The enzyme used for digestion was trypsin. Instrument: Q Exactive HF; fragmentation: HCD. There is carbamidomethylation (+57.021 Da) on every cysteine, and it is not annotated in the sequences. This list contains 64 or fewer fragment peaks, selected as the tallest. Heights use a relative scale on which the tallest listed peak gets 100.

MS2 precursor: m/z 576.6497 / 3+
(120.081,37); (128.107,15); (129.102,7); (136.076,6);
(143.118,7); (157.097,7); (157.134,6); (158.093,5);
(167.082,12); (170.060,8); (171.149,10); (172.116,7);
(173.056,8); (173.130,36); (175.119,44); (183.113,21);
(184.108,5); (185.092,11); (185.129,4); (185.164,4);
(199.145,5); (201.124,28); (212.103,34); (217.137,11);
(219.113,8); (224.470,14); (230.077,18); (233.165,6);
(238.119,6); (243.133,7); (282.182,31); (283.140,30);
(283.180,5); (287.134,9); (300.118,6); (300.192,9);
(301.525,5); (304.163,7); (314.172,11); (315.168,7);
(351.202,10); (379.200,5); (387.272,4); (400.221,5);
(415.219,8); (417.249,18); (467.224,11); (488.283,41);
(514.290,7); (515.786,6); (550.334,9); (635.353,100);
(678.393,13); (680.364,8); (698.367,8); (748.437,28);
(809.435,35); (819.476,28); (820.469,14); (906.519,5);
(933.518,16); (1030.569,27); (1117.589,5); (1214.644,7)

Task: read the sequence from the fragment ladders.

The precursor is at m/z 576.6497, its charge is 3+, and its neutral mass is 1726.927 Da.

y ladder (C-terminus first), start = water + proton (19.018):
y1 175.119: +156.101 = R
y2 304.163: +129.044 = E
y3 417.249: +113.086 = L/I
y4 488.283: +71.034 = A
y5 635.353: +147.070 = F
y6 748.437: +113.084 = L/I
y7 819.476: +71.039 = A
y8 933.518: +114.042 = N
y9 1030.569: +97.051 = P
y10 1117.589: +87.020 = S
y11 1214.644: +97.055 = P
Last y -> MH+ (whole peptide): 513.29 = an unread stretch

b series | from N-terminus | start H+ (1.007):
b2 201.124: +200.117 = a gap that may be L/I + S, or T + V (this step gives no order)
b3 300.192: +99.068 = V
b5 514.290: +214.098 = a gap that may be D + V (this step gives no order)
b7 698.367: +184.077 = a gap that may be P + S (this step gives no order)

Partial sequence: [gap 200.117]V[gap 214.098]PSPNALFALER. Any L could be I.

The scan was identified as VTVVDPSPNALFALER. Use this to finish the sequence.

200.117: VT, 200.116 by calculation
214.098: VD, 214.095 by calculation
Peptide mass: 1726.925 Da (calculated).

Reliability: confident
Fragment ions:
m/z 175.119: y1+
m/z 304.163: y2+
m/z 417.249: y3+
m/z 488.283: y4+
m/z 635.353: y5+
m/z 748.437: y6+
m/z 819.476: y7+
m/z 933.518: y8+
m/z 1030.569: y9+
m/z 515.786: y9++
m/z 1117.589: y10+
m/z 1214.644: y11+
m/z 201.124: b2+
m/z 300.192: b3+
m/z 514.290: b5+
m/z 698.367: b7+
m/z 158.093: y1-NH3+
m/z 287.134: y2-NH3+
m/z 400.221: y3-NH3+
m/z 183.113: b2-H2O+
m/z 282.182: b3-H2O+
m/z 680.364: b7-H2O+
m/z 173.130: a2+
m/z 157.097: int(PS-CO)
m/z 157.134: int(AL-CO)
m/z 167.082: int(PS-H2O)
m/z 171.149: int(VV-CO)
m/z 184.108: int(PN-CO)
m/z 185.092: int(PS)
m/z 185.129: int(AL)
m/z 199.145: int(VV)
m/z 212.103: int(PN)
m/z 219.113: int(FA)
m/z 243.133: int(LE)
m/z 283.140: int(PNA)
m/z 300.118: int(DPS)
m/z 314.172: int(VVD)
m/z 415.219: int(TVVD)
m/z 467.224: int(PSPNA)
m/z 120.081: immonium F